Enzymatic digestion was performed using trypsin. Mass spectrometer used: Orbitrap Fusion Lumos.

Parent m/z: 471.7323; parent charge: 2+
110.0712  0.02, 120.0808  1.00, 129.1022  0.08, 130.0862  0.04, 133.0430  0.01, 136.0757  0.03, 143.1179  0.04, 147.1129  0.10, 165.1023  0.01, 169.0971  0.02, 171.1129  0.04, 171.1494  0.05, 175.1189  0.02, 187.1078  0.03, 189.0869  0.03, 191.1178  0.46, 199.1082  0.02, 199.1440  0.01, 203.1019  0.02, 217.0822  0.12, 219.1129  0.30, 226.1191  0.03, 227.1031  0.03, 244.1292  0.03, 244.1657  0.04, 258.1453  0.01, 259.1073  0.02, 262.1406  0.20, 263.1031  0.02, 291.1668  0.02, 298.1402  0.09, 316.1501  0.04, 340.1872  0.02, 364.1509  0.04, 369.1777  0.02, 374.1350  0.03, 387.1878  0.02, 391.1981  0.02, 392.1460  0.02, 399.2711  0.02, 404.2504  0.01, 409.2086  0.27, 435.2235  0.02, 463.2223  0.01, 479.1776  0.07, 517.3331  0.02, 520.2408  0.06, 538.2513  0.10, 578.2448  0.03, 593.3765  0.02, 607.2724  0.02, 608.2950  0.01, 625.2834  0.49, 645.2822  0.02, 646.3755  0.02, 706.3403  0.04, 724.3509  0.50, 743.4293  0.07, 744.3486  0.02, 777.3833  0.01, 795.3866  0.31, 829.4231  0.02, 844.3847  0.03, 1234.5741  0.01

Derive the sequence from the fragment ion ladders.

For precursor m/z 471.7323 and charge 2+: neutral mass 941.450 Da.

Reading from the C-terminal end, the y series starts at water plus a proton (19.018):
y1 147.1129: +128.0951 = K
y2 262.1406: +115.0277 = D
y3 409.2086: +147.0680 = F
y4 538.2513: +129.0427 = E
y5 625.2834: +87.0321 = S
y6 724.3509: +99.0675 = V
y7 795.3866: +71.0357 = A
Last y ion to whole peptide (MH+): 147.07 = F

For the matched peptide, FAVSEFDK, the calculated mass is 941.449 Da.

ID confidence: firm, 99%
Peaks accounted for: 120.0808 is F immonium, 724.3509 is y_6, 625.2834 is y_5, 191.1178 is a_2, 795.3866 is y_7, 219.1129 is b_2, 409.2086 is y_3, 262.1406 is y_2, 217.0822 is SE internal, 538.2513 is y_4, 147.1129 is y_1, 298.1402 is VSE-H2O internal, 129.1022 is y_1-H2O, 479.1776 is SEFD internal, 520.2408 is y_4-H2O, 171.1129 is AV internal, 364.1509 is SEF internal, 706.3403 is y_6-H2O, 316.1501 is VSE internal, 143.1179 is AV-CO internal, 130.0862 is y_1-NH3, 187.1078 is VS internal, 244.1292 is y_2-H2O, 374.1350 is EFD-H2O internal, 189.0869 is SE-CO internal, 607.2724 is y_5-H2O, 263.1031 is FD internal, 387.1878 is AVSE internal, 169.0971 is VS-H2O internal, 391.1981 is y_3-H2O, 392.1460 is EFD internal, 258.1453 is AVS internal, 463.2223 is prec-NH3++, 777.3833 is y_7-H2O